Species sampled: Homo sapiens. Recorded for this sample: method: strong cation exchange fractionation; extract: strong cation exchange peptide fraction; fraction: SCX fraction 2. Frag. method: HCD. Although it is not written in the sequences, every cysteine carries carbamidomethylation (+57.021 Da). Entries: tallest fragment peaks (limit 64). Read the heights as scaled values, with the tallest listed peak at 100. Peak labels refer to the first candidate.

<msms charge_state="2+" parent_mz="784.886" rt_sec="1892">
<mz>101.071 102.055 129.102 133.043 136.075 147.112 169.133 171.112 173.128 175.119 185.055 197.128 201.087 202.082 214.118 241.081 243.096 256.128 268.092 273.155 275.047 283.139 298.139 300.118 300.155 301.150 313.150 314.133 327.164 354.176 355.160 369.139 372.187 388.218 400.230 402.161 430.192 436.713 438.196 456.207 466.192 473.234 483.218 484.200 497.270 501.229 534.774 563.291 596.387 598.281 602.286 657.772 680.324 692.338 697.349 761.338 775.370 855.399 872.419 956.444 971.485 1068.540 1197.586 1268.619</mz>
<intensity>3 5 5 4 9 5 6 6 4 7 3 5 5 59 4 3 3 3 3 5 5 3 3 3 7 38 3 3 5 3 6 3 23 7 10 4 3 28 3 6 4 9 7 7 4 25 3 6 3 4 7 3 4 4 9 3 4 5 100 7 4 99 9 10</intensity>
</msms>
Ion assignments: imm(E) = 102.055, internal PV-28 = 169.133, internal VA = 171.112, y(1) = 175.119, b(2)-17 = 185.055, internal PV = 197.128, internal AE = 201.087, b(2) = 202.082, internal NV = 214.118, internal GPT = 256.128, a(3) = 273.155, b(3)-18 = 283.139, internal AEP = 298.139, internal VAE = 300.155, b(3) = 301.150, internal GPTG = 313.150, b(4)-18 = 354.176, b(4)-17 = 355.160, b(4) = 372.187, y(10)^2 = 436.713, a(5) = 473.234, b(5)-18 = 483.218, b(5)-17 = 484.200, b(5) = 501.229, y(12)^2 = 534.774, b(6) = 598.281, b(7)-17 = 680.324, b(7) = 697.349, y(9) = 775.370, y(10)-17 = 855.399, y(10) = 872.419, y(11) = 971.485, y(12) = 1068.540, y(13) = 1197.586, y(14) = 1268.619
Possible sequences: {"SNVAEPVPGPTGGSSGR": "99%"}
Formula: C64H105N21O25 | Calculated mass: 1567.7590 Da | Matched intensity: 80% | Bond coverage: 8 of 16 | Protein match: Fibroblast growth factor-binding protein 3 (FGFBP3, Q8TAT2) | Position in protein: 34-50 | Protein's organism: Homo sapiens | Observed mass: 1567.757 Da | Stretches of unproven order: S1-N2, G9-G16